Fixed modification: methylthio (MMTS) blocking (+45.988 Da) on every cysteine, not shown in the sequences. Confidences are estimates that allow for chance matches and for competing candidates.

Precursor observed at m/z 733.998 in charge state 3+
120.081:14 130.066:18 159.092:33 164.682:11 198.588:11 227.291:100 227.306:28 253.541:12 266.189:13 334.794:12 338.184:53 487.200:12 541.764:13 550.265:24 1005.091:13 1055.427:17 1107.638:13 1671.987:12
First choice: QIAEQFLWECENIPDYR (prob. 60%)
Measured neutral mass: 2198.972 Da
Peaks accounted for: 338.18 -> y2 | 550.27 -> y4 | 1055.43 -> y8 | 120.08 -> imm F | 159.09 -> imm W

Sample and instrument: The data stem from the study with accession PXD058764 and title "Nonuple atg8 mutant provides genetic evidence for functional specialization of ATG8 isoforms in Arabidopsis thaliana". Species sampled: Arabidopsis thaliana. The sample: strain: Col-0; material: seedlings, 7-day-old; extract: streptavidin pull-down of biotinylated proteins, on-bead trypsin digest. The enzyme used for digestion was trypsin. Acquired on Orbitrap Exploris 480 with HCD.